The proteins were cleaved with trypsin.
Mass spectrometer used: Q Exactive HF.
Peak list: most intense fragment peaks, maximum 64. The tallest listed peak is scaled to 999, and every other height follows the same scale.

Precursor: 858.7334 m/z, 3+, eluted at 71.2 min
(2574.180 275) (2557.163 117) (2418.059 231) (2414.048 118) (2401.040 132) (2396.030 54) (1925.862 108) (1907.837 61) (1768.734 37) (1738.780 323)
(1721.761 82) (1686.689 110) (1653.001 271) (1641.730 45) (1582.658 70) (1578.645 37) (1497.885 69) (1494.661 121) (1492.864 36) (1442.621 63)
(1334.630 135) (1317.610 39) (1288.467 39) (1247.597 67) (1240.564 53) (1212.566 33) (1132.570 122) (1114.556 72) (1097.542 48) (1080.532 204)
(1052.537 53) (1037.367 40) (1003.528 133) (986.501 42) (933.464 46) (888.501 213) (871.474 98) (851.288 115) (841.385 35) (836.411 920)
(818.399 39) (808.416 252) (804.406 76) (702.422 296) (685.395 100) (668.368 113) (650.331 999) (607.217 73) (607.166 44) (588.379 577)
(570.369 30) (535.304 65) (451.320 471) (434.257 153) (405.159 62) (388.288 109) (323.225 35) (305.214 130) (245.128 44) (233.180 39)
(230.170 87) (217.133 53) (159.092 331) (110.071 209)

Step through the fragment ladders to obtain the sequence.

Precursor m/z = 858.7334, charge = 3+, neutral mass = 2573.178 Da.

y series read C-terminus first; origin at water plus a proton (19.018):
y1 451.320: +432.302 = K(+304.21)
y2 588.379: +137.059 = H
y3 702.422: +114.043 = N
y4 888.501: +186.079 = W
y5 1003.528: +115.027 = D
y6 1132.570: +129.042 = E
y7 1247.597: +115.027 = D
y8 1334.630: +87.033 = S
y9 1494.661: +160.031 = C(+57.02)
y10 1641.730: +147.069 = F
y11 1738.780: +97.050 = P
What remains between the final y ion and the whole peptide (MH+)? 835.41 = a stretch that the mass alone does not identify

For the b series, read from the N-terminus and start from a proton (1.007):
b1 434.257: +433.250 = E with the terminal +304.21
b2 535.304: +101.047 = T
b3 650.331: +115.027 = D
b4 836.411: +186.080 = W
b5 933.464: +97.053 = P
b6 1080.532: +147.068 = F
b7 1240.564: +160.032 = C(+57.02)
b9 1442.621: +202.057 = possibly D + S
b11 1686.689: +244.068 = possibly D + E

Matched to (tmtpro)-ETDWPFC(cam)SDEDWNHK(tmtpro), 2573.178 Da calc.

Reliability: very high
Peak identities:
650.33,b3
836.41,b4
588.38,y2
451.32,y1
159.09,immonium W
1738.78,y11
702.42,y3
2574.18,p
808.42,a4
888.50,y4
110.07,immonium H
1080.53,b6
434.26,b1
1334.63,y8
1003.53,y5
305.21,whole tag
1132.57,y6
1494.66,y9
1686.69,b11
685.40,y3-NH3
871.47,y4-NH3
1721.76,y11-NH3
607.22,int PFC(cam)SD
1114.56,y6-H2O
1247.60,y7
535.30,b2
1442.62,b9
405.16,int PFC(cam)
1907.84,y12-NH3
1240.56,b7
217.13,int PF-CO
1052.54,a6
933.46,b5
1641.73,y10
245.13,int PF
986.50,y5-NH3
818.40,b4-H2O
1317.61,y8-NH3
1212.57,a7
570.37,y2-H2O